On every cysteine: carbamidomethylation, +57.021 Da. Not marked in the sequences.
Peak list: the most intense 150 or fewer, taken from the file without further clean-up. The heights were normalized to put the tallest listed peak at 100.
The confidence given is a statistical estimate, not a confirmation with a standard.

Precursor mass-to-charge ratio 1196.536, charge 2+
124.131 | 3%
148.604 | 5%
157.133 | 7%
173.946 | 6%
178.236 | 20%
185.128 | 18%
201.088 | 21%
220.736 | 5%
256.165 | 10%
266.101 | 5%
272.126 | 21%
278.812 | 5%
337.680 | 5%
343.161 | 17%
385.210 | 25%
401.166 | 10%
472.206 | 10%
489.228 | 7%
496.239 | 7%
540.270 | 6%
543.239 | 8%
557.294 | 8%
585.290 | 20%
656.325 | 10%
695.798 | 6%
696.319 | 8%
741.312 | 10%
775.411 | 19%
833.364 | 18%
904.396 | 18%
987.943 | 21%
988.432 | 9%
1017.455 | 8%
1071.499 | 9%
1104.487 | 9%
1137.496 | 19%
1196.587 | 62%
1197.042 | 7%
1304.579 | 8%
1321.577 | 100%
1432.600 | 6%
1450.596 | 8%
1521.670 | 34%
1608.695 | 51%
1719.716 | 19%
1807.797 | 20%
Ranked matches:
#1 AIAEAEAQSAEPSHSTAHDAIGGGD | 0.99
Modified residues: none
Theoretical neutral mass: 2391.0575 Da
Cleavages seen: 13 of 24
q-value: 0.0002
Protein: Protein spinster isoform X1 (LOC113498961, A0A7E5W3F1)
Location: 476-500
Protein's organism: Trichoplusia ni
Labelled peaks: a2 = 157.133, b2 = 185.128, internal AE = 201.088, b3 = 256.165, internal AEA = 272.126, b4 = 385.210, internal AEAE = 401.166, y6 = 489.228, a6 = 557.294, b6 = 585.290, b7 = 656.325, y8 = 741.312, y19++ = 904.396, b20++ = 987.943, b11 = 1071.499, y23++ = 1104.487, y12 = 1137.496, y14 = 1321.577, y15-H2O = 1432.600, y15 = 1450.596, y16 = 1521.670, y17 = 1608.695, y18-NH3 = 1719.716, y19 = 1807.797

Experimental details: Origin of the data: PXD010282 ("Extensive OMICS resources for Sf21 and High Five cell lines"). Organisms in this study: Spodoptera frugiperda and Trichoplusia ni. Recorded for this sample: strain: High Five; material: cells; extract: tryptic peptides, high pH reversed-phase prefractionated; method: MaxQuant Andromeda peak list, HCD FTMS. Cleaved with trypsin. The peak lists were processed by MaxQuant, which moves fragments of known charge to their 1+ m/z.